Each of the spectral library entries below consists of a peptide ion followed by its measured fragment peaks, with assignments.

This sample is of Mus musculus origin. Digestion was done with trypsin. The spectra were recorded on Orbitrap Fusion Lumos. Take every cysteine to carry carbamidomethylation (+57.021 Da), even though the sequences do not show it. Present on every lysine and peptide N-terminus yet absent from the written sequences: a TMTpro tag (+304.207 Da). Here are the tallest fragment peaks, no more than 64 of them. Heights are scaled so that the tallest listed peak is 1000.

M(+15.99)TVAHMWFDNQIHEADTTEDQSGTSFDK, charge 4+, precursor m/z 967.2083
101.071 / 141 [immonium Q]
110.072 / 1000 [immonium H]
120.081 / 140 [immonium F]
181.108 / 73 [internal AH-CO]
207.114 / 130
209.102 / 67 [internal AH]
230.173 / 258
244.095 / 79 [internal DQ]
267.110 / 89 [internal HE]
276.219 / 68
305.216 / 165 [cleaved tag]
320.139 / 73
384.742 / 79
398.739 / 218
416.740 / 352
430.737 / 612 [b5^2]
451.322 / 753 [y1]
453.173 / 127 [internal HEAD]
464.258 / 117
496.252 / 249 [b6^2]
538.350 / 79
553.300 / 83 [b2]
566.350 / 738 [y2]
588.375 / 121 [b3-CH4SO]
589.290 / 68 [b7^2]
630.827 / 71
637.425 / 71
652.371 / 195 [b3]
659.409 / 382 [b4-CH4SO]
666.663 / 72
688.001 / 95
688.342 / 133
713.419 / 445 [y3]
720.352 / 98 [b9^2]
723.406 / 467 [b4]
745.866 / 77
753.888 / 70
754.387 / 74
755.347 / 80
777.870 / 110
785.880 / 116
796.472 / 110 [b5-CH4SO]
800.446 / 470 [y4]
809.391 / 113
809.904 / 127
841.391 / 219 [b11^2]
841.890 / 273 [b11^2+i]
842.406 / 139
860.472 / 114 [b5]
866.440 / 92
899.341 / 78
901.496 / 131 [y5]
927.514 / 73 [b6-CH4SO]
949.555 / 72
958.531 / 243 [y6]
991.519 / 86 [b6]
999.495 / 91
1000.016 / 78
1045.552 / 147 [y7]
1046.538 / 69
1092.523 / 132
1125.023 / 70
1256.519 / 68
1347.662 / 66
Assignment confidence: 0.99

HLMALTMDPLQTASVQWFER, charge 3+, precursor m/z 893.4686
101.072 / 114 [immonium Q]
104.054 / 100 [immonium M]
110.072 / 272 [immonium H]
120.081 / 223 [immonium F]
136.076 / 170
157.097 / 130
175.120 / 308 [y1]
183.150 / 313 [internal PL-CO]
211.146 / 121 [internal PL]
242.119 / 108
278.184 / 448 [b2^2]
329.708 / 137
339.204 / 168 [internal PLQ]
343.706 / 497 [b3^2]
379.222 / 1000 [b4^2]
414.286 / 110 [a1]
435.763 / 211 [b5^2]
442.277 / 649 [b1]
451.233 / 124 [y3]
451.317 / 153
477.282 / 224 [b6-H2O^2]
555.358 / 684 [b2]
586.292 / 120
609.327 / 184 [b8^2]
609.829 / 193 [b8^2+i]
619.889 / 106
637.312 / 140 [y4]
686.403 / 441 [b3]
757.432 / 513 [b4]
765.370 / 209 [y5]
870.522 / 212 [b5]
951.476 / 224 [y7]
1022.511 / 317 [y8]
1080.278 / 103
1123.563 / 318 [y9]
1217.635 / 269 [b8]
1234.601 / 144 [y10-NH3]
1251.611 / 271 [y10]
1461.739 / 143 [y12]
1462.756 / 262
1503.843 / 121
2225.962 / 127
Assignment confidence: 0.99

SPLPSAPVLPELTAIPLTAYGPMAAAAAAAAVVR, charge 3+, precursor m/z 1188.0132
113.060 / 115
147.102 / 410
149.081 / 144
169.134 / 102 [internal PV-CO]
175.120 / 99 [y1]
183.150 / 99 [internal PL-CO]
197.129 / 156 [internal PV]
199.109 / 75 [internal PE-CO]
203.129 / 54
211.145 / 94 [internal PL]
227.104 / 361 [internal PE]
238.121 / 63
294.184 / 60 [internal PLT-H2O]
310.214 / 152 [internal PVL]
312.192 / 107 [internal PLT]
340.188 / 313 [internal LPE]
365.219 / 62
381.178 / 68
383.232 / 71 [internal TAIP]
384.732 / 77
392.248 / 202 [b1]
393.738 / 63
420.251 / 363
423.226 / 442
429.259 / 134
441.238 / 47 [internal PELT]
452.249 / 56 [internal PSAPV]
466.268 / 50 [internal PLPSA]
477.785 / 242
494.263 / 96
512.275 / 99 [internal PELTA]
518.305 / 54
527.320 / 154
536.311 / 110 [internal PVLPE]
537.333 / 45
565.337 / 73 [internal PSAPVL]
574.386 / 85 [a3]
583.861 / 65
601.382 / 58
602.386 / 781 [b3]
603.398 / 79
625.349 / 53
728.432 / 63 [y8]
732.435 / 46
786.467 / 176 [b5]
799.484 / 109 [y9]
829.516 / 111 [a6]
839.498 / 128 [b6-H2O]
857.508 / 1000 [b6]
857.706 / 73
870.514 / 110 [y10]
941.562 / 88 [y11]
1025.638 / 81 [a8]
1053.630 / 432 [b8]
1138.724 / 48 [a9]
1165.698 / 73
1166.713 / 927 [b9]
1169.649 / 390 [y13]
1226.670 / 537 [y14]
1389.734 / 309 [y15]
1460.786 / 115 [y16]
1561.843 / 63 [y17]
1771.967 / 531 [y19]
1772.942 / 344
Assignment confidence: 0.99

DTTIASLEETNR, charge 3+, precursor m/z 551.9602
102.055 / 41 [immonium E]
110.072 / 102
112.088 / 39 [immonium R-NH3]
120.082 / 97
136.076 / 53
158.094 / 47 [y1-NH3]
159.093 / 35
173.129 / 284 [internal SL-CO]
175.120 / 320 [y1]
199.069 / 36
201.125 / 58 [internal SL]
213.090 / 45
215.144 / 38
230.172 / 185
243.136 / 49 [internal LE]
254.152 / 57
255.110 / 59
259.095 / 41 [internal EE]
272.135 / 59 [y2-NH3]
288.205 / 104
289.166 / 70 [y2]
289.207 / 185
293.664 / 104
302.672 / 49
305.216 / 120 [cleaved tag]
323.223 / 34
342.132 / 40
359.213 / 52
373.185 / 55 [y3-NH3]
388.297 / 40
390.211 / 198 [y3]
404.290 / 37
420.241 / 263 [b1]
421.251 / 38
451.324 / 96
501.249 / 49 [y4-H2O]
503.281 / 97 [b2-H2O]
519.254 / 303 [y4]
521.289 / 207 [b2]
534.362 / 46
560.307 / 45
578.315 / 183
594.349 / 159 [a3]
604.328 / 591 [b3-H2O]
621.343 / 54
622.339 / 1000 [b3]
630.289 / 137 [y5-H2O]
631.279 / 54 [y5-NH3]
648.298 / 535 [y5]
707.430 / 117 [a4]
717.417 / 61 [b4-H2O]
735.422 / 281 [b4]
761.378 / 217 [y6]
806.461 / 60 [b5]
830.402 / 46 [y7-H2O]
848.416 / 312 [y7]
875.482 / 160 [b6-H2O]
893.504 / 58 [b6]
901.437 / 52 [y8-H2O]
919.458 / 256 [y8]
942.484 / 67
947.504 / 142
948.489 / 173
949.518 / 82
Assignment confidence: 0.99

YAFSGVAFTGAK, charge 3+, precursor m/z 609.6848
101.071 / 63
110.072 / 622
120.081 / 1000 [immonium F]
136.077 / 188 [immonium Y]
141.066 / 38 [internal TG-H2O]
158.093 / 32
159.077 / 53 [internal TG]
159.093 / 66
175.120 / 153
176.107 / 54
191.119 / 59 [internal AF-CO]
209.104 / 37
217.100 / 35
219.114 / 35 [internal AF]
221.129 / 47 [internal FT-CO]
230.171 / 228
231.115 / 34 [internal FT-H2O]
249.126 / 69 [internal FT]
305.215 / 170 [cleaved tag]
322.186 / 37
323.226 / 192
340.162 / 41
355.071 / 69
378.207 / 215
388.290 / 78
390.305 / 34
406.719 / 94
418.301 / 95
434.258 / 57
435.275 / 45
440.283 / 41 [a1]
451.323 / 493 [y1]
468.281 / 209 [b1]
522.359 / 205 [y2]
526.318 / 68
539.317 / 459 [b2]
546.318 / 36
554.340 / 49
555.359 / 32
563.335 / 40
564.009 / 59
579.381 / 455 [y3]
600.349 / 40
658.396 / 42 [a3]
677.374 / 73
680.427 / 213 [y4]
686.390 / 211 [b3]
693.432 / 38
745.433 / 36
753.952 / 46
767.447 / 48
773.419 / 146 [b4]
774.429 / 158
808.447 / 39
812.435 / 124 [b5-H2O]
827.502 / 72 [y5]
829.448 / 39
830.441 / 896 [b5]
901.514 / 65 [a6]
929.506 / 161 [b6]
1000.545 / 139 [b7]
1061.647 / 62
1062.631 / 70
1515.854 / 34
Assignment confidence: 0.99

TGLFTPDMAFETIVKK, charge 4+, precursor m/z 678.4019
101.072 / 109
104.054 / 109 [immonium M]
110.072 / 307
120.081 / 1000 [immonium F]
136.077 / 382
159.092 / 231
213.088 / 367 [internal PD]
230.172 / 236
271.179 / 120
277.053 / 115
285.136 / 109
389.434 / 106
433.276 / 146
451.327 / 505 [y1]
452.323 / 115
463.289 / 175 [b2]
491.853 / 444 [y3^2]
536.300 / 670
536.545 / 274
538.356 / 187
548.385 / 116 [y4^2]
576.367 / 348 [b3]
598.918 / 176 [y5^2]
646.387 / 156
649.899 / 120
650.395 / 136
685.413 / 163
714.721 / 496
723.449 / 328 [b4]
734.947 / 180
743.084 / 134
752.421 / 262
806.455 / 121
824.494 / 519 [b5]
2369.833 / 136
2523.688 / 125
Assignment confidence: 0.99